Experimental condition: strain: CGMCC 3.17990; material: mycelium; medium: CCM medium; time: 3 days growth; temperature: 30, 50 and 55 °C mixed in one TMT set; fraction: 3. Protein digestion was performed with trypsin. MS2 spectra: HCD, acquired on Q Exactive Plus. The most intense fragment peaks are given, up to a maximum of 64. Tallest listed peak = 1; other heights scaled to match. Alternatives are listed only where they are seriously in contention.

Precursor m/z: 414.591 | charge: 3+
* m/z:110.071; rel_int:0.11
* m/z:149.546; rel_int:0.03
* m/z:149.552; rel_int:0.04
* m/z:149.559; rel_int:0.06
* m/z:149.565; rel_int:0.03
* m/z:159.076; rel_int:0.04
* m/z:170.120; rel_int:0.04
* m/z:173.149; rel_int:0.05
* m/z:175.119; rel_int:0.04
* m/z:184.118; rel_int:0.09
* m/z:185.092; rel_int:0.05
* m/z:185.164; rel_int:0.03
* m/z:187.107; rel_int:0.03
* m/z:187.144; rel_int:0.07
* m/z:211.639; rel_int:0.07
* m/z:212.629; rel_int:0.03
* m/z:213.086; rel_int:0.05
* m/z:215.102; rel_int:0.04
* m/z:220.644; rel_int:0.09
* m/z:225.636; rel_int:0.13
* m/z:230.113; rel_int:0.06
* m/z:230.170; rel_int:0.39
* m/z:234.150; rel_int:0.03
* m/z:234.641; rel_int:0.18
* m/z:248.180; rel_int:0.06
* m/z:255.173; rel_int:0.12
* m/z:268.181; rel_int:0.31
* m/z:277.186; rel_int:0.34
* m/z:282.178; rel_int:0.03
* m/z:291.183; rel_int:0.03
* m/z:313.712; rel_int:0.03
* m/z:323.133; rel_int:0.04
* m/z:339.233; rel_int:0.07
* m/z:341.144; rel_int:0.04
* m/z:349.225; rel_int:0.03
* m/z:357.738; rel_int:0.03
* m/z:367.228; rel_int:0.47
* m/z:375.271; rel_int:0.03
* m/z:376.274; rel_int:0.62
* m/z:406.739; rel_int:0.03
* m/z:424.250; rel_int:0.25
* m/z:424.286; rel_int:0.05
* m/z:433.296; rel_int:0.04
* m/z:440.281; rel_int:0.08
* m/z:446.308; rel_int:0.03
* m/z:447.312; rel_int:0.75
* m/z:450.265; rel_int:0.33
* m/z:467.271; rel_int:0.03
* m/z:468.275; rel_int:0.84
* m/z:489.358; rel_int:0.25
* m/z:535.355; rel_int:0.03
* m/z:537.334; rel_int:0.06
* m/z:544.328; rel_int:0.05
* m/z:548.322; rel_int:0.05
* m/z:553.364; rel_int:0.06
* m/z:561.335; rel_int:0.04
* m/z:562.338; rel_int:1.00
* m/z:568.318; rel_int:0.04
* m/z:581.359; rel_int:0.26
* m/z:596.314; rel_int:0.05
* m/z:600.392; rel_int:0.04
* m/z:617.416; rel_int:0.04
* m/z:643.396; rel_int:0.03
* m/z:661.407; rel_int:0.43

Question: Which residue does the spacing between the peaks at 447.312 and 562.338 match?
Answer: The gap is 115.026, which matches aspartate (D), residue mass 115.027.

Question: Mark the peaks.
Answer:
y3 562.34
b2 468.28
y2 447.31
y1 376.27
b1 367.23
y4 661.41
intact tag 230.17
b2-H2O 450.27
b3 581.36
b2++ 234.64
b2-H2O++ 225.64
immonium H 110.07
b1++ 184.12
a2 440.28
a1 339.23
a3 553.36
y3-H2O 544.33
internal-VD 215.10
internal-VD-CO 187.11
b3++ 291.18
b3-H2O++ 282.18
y4-H2O 643.40

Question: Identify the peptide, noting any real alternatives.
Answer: (tmt)-HTIVDAK(tmt)
How sure: 99%

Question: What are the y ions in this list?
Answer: y1, y2, y3 and y4.